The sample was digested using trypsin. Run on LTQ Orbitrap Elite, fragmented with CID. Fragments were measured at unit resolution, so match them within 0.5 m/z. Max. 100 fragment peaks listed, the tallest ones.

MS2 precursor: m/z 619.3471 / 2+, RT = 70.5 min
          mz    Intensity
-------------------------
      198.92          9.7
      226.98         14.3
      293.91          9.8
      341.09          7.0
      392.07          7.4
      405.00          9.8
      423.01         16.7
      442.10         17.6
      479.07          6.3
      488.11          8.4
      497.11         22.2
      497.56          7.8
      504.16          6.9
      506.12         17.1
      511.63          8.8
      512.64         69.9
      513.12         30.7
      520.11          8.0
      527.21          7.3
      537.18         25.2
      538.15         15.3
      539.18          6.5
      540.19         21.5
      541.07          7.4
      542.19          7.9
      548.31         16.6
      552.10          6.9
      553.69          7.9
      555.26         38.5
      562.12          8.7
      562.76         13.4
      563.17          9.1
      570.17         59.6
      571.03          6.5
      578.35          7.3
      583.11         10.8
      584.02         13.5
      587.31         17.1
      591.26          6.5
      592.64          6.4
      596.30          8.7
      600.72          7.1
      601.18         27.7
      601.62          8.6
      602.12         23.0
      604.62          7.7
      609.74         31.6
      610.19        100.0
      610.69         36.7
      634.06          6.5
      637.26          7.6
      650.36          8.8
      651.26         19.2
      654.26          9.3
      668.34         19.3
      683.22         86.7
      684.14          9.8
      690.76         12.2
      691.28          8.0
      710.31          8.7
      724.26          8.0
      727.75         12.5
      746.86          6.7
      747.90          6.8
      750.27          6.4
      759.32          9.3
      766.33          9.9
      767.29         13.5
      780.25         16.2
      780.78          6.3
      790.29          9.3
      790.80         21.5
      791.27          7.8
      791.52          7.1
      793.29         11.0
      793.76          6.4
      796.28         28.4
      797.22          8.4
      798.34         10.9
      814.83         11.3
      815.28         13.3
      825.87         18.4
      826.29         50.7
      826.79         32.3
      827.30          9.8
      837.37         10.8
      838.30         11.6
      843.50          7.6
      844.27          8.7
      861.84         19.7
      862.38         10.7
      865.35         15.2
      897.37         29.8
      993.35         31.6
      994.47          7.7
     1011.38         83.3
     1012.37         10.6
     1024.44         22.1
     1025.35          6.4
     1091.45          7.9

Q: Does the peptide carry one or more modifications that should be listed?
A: Yes: oxidation on M9.

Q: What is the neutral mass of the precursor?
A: 1236.680 Da; that is (m/z − 1.00728) times 2.

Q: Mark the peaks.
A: b2 = 226.98, y2 = 293.91, b3 = 341.09, y3 = 423.01, b4 = 442.10, y8(2+) = 506.12, b5-18 = 537.18, y4-18 = 552.10, b5 = 555.26, y9(2+) = 562.76, y4 = 570.17, y4 13C = 571.03, parent-18(2+) = 610.19, b6-18 = 650.36, b6 = 668.34, y5 = 683.22, y5 13C = 684.14, y6 = 796.28, y6 13C = 797.22, b7-17 = 798.34, y7 = 897.37, y8 = 1011.38, y8 13C = 1012.37, b9 = 1091.45

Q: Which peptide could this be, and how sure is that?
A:
  ILNTLLFEM(ox)K, probability 99%

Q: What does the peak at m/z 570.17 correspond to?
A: The annotation at m/z 570.17 is y4, which stands for the last 4 residues (FEMK), charge 1+.